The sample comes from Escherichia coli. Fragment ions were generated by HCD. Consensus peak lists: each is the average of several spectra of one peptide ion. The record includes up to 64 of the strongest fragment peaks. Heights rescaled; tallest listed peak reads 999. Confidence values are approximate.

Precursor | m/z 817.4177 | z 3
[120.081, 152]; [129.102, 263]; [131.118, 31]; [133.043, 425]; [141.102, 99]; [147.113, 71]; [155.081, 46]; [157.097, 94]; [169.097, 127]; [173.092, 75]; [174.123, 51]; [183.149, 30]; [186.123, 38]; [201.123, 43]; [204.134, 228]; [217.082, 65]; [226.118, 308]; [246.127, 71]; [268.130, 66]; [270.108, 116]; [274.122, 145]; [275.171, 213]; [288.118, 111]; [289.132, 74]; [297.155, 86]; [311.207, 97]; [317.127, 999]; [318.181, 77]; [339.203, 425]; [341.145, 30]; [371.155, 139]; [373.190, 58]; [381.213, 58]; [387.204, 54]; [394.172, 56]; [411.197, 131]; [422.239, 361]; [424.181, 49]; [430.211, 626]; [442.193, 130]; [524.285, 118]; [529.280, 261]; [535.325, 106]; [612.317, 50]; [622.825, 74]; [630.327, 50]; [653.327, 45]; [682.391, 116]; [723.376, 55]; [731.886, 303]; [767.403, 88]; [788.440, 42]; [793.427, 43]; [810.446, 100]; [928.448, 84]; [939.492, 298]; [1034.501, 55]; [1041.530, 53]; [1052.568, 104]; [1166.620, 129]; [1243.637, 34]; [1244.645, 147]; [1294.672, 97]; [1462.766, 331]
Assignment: [Carbamyl]-LC[Carbamidomethyl]LVTDATAPAGANIEQFIFAGK
How sure: 99%
Modified residues: carbamylation on the N-terminus and carbamidomethylation on C2 | Elemental formula: C109H172N28O34S | Calculated mass: 2449.2311 Da | Intensity explained: 80% | Bond coverage: 18 of 22 | Source protein: N-acetylglucosamine-6-phosphate deacetylase (nagA, P0AF18) | Position in protein: 268-290 | Protein's organism: Escherichia coli | Order taken from the database: D6-T8, P10-A11, G12-A13
Annotation: 317.127 is b(2), 430.211 is b(3), 133.043 is imm(C(cam)), 422.239 is y(4), 1462.766 is y(14), 226.118 is int. PAG, 731.886 is y(14)++, 939.492 is y(8), 129.102 is a(1), 529.280 is b(4), 204.134 is y(2), 275.171 is y(3), 120.081 is imm(F), 274.122 is int. C[Carbamidomethyl]L, 411.197 is int. PAGAN, 1166.620 is y(10), 169.097 is int. AP, 524.285 is int. PAGANI, 270.108 is int. TDA-H2O, 682.391 is y(6), 288.118 is int. TDA, 535.325 is y(5), 1052.568 is y(9), 810.446 is y(7), 141.102 is int. AP-CO, 1294.672 is y(12), 157.097 is b(1), 767.403 is y(15)++, 297.155 is int. APAG, 173.092 is int. AT, 289.132 is a(2), 147.113 is y(1), 246.127 is int. C[Carbamidomethyl]L-CO, 217.082 is int. TD, 373.190 is int. C[Carbamidomethyl]LV, 723.376 is y(14)-NH3++, 612.317 is b(5)-H2O, 630.327 is b(5), 155.081 is int. AT-H2O, 793.427 is y(7)-NH3, 201.123 is int. VT, 186.123 is y(2)-H2O